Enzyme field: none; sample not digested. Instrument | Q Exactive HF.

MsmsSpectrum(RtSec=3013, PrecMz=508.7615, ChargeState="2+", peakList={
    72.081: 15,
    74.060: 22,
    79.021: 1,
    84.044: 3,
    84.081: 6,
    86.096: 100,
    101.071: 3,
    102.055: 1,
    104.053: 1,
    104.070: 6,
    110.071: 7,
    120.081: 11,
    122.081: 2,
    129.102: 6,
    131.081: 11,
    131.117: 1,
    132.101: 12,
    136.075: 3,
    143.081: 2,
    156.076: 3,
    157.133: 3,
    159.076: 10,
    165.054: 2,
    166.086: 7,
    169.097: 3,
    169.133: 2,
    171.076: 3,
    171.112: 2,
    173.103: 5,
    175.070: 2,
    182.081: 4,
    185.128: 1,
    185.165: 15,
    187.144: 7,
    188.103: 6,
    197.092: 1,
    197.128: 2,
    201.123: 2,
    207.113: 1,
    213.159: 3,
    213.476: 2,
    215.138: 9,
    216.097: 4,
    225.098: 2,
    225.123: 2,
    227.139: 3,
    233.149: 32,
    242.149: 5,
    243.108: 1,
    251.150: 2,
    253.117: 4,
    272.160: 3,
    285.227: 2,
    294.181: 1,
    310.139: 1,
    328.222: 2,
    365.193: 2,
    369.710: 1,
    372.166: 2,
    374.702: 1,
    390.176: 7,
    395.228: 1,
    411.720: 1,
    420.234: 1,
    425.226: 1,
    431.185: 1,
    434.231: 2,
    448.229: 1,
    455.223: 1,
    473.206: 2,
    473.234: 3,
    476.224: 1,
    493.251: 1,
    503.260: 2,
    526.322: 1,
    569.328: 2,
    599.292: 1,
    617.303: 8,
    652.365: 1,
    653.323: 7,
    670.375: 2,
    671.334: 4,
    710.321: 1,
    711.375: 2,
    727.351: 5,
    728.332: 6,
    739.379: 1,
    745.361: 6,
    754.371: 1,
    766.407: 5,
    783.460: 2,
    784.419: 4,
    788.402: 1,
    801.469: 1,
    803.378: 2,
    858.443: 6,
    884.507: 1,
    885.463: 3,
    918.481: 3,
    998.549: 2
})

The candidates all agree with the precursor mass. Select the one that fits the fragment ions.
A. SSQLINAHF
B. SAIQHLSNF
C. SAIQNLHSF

It is C, SAIQNLHSF.

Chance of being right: 0.99
Matched peaks: 84.044 (imm(Q-NH3)) | 86.096 (imm(L/I)) | 101.071 (imm(Q)) | 110.071 (imm(H)) | 120.081 (imm(F)) | 131.081 (a2) | 157.133 (internal AI-CO) | 159.076 (b2) | 166.086 (y1) | 185.128 (internal AI) | 225.098 (internal HS) | 242.149 (internal IQ) | 243.108 (internal QN) | 251.150 (internal LH) | 253.117 (y2) | 272.160 (b3) | 365.193 (internal NLH) | 372.166 (y3-H2O) | 390.176 (y3) | 493.251 (internal QNLH) | 503.260 (y4) | 599.292 (y5-H2O) | 617.303 (y5) | 727.351 (y6-H2O) | 728.332 (y6-NH3) | 745.361 (y6) | 858.443 (y7)